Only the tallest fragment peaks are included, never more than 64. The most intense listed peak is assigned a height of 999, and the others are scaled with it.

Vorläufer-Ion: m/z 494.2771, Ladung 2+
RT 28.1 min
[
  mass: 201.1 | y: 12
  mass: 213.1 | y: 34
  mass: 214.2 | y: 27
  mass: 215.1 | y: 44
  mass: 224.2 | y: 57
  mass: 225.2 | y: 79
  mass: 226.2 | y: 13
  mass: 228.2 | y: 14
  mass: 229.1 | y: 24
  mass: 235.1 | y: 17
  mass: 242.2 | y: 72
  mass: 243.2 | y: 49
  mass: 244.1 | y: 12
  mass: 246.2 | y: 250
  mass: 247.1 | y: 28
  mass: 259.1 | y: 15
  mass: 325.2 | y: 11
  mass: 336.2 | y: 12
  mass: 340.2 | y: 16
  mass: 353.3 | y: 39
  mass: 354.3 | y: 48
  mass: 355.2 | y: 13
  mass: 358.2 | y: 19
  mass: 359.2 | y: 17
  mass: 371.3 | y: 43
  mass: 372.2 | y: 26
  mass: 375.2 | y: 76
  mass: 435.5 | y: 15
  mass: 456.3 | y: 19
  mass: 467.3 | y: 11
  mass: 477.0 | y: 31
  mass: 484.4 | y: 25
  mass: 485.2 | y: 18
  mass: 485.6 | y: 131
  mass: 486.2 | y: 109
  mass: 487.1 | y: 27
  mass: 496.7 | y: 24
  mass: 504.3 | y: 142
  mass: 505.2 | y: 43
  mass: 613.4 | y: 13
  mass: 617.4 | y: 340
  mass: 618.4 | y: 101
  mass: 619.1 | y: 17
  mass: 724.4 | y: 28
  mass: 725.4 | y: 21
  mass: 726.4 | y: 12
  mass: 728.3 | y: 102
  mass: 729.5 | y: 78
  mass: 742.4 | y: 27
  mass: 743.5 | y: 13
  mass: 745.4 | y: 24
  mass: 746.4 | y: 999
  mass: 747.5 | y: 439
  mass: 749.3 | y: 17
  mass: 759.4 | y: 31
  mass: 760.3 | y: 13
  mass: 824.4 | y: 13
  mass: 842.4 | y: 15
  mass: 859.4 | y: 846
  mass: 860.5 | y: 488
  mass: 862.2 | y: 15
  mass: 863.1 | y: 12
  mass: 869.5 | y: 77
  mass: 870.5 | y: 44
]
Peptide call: KLELEEAR (prob. 0.99)
Modifications: none | Calculated mass: 986.5397 Da | Explained intensity: 81% | Bond coverage: 6 of 7 | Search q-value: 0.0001 | Measured neutral mass: 986.540 Da
Fragment ions:
y6+	746.4
y7+	859.4
y7+ iso1	860.5
y6+ iso1	747.5
y5+	617.4
y2+	246.2
y4+	504.3
precursor-H2O++	485.6
y6-H2O+	728.3
y5+ iso1	618.4
b2-NH3+	225.2
y3+	375.2
b2+	242.2
b2-H2O+	224.2
b3-NH3+	354.3
b3+	371.3
y4+ iso1	505.2
b3-H2O+	353.3
b6-H2O+	724.4
b6+	742.4
b4+	484.4
y2-NH3+	229.1
b6+ iso1	743.5
b3-NH3+ iso1	355.2

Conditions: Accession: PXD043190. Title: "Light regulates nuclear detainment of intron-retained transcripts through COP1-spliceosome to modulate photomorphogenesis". Sample organism: Arabidopsis thaliana. Conditions of this sample: genotype: DCS5 overexpression (YFP tag); treatment: immunoprecipitation bait DCS5 (YFP tag). Enzyme used for proteolysis: trypsin. Acquired on Orbitrap Fusion with HCD. Expect fragment mass errors of up to 0.5 m/z.